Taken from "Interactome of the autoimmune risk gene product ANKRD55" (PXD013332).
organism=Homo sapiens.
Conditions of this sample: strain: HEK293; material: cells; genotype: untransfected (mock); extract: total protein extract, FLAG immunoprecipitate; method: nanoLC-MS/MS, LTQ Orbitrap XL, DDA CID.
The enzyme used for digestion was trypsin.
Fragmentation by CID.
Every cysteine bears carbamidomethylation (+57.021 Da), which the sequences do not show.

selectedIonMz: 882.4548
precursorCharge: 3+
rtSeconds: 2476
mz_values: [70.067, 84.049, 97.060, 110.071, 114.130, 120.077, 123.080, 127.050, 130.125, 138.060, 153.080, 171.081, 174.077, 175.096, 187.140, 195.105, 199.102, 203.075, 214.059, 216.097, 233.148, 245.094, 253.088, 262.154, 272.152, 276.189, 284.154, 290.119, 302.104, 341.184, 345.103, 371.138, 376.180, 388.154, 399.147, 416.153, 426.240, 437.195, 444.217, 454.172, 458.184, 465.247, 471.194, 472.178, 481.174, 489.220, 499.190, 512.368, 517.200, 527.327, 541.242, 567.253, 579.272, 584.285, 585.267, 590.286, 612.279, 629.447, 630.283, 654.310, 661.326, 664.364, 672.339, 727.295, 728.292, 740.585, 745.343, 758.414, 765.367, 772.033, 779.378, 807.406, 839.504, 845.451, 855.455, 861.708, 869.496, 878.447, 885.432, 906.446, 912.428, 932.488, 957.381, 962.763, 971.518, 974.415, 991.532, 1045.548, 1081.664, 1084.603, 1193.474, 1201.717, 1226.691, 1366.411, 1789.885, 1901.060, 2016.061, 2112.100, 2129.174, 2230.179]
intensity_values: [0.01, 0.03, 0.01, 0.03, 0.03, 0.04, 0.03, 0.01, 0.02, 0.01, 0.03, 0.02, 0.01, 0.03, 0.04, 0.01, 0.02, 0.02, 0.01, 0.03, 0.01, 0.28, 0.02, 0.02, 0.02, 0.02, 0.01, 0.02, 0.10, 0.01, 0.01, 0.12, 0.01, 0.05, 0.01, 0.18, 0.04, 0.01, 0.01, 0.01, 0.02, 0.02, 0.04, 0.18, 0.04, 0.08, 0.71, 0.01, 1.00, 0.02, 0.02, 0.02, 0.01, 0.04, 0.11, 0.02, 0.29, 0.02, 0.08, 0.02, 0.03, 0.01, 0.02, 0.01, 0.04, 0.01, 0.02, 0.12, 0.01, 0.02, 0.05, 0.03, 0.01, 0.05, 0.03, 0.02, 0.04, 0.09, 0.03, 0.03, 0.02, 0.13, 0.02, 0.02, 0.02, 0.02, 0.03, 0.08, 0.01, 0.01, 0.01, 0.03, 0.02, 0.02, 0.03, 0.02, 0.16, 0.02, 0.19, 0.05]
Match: unidentified